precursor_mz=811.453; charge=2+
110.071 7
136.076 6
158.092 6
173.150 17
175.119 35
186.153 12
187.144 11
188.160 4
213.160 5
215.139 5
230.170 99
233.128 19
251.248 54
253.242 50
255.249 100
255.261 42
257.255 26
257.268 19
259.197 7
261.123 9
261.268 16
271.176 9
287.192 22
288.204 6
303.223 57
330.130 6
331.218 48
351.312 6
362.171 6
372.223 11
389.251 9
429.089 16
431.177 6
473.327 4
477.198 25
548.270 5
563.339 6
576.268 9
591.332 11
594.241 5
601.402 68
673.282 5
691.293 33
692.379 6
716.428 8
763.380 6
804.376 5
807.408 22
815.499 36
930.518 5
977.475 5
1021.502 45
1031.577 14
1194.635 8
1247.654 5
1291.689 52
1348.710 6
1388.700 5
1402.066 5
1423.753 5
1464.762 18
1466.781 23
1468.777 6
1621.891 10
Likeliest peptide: [+229.1629]-TPYTDVDLVTIR
Probability correct: 99%
Modifications: a TMT 6/10/11-plex tag on the N-terminus | Formula: C70[13C]4H121N16[15N]O23 | Calculated monoisotopic mass: 1620.8926 Da | Backbone bonds with an ion: 10 of 11 | Neutral mass: 1620.891 Da
Identified fragments:
175.119 y1
288.204 y2
389.251 y3
601.402 y5
716.428 y6
815.499 y7
930.518 y8
1031.577 y9
1194.635 y10
1291.689 y11
331.218 b1
591.332 b3
692.379 b4
807.408 b5
1021.502 b7
158.092 y1-NH3
271.176 y2-NH3
372.223 y3-NH3
303.223 a1
563.339 a3
1621.891 parent
330.130 int. DVD
362.171 int. PYT
431.177 int. TDVD
477.198 int. PYTD
576.268 int. PYTDV
691.293 int. PYTDVD
136.076 imm(Y)
230.170 whole tag

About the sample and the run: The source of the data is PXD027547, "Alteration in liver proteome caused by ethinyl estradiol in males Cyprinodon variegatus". The sample analysed here came from Cyprinodon variegatus. Sample details: run type: fraction series; material: liver; sex: male; TMT mix: 5 ethinyl estradiol 100 ng/L pools and 5 solvent control (DMSO) pools; time: 7 days exposure. Digested with trypsin. Run on LTQ Orbitrap Elite.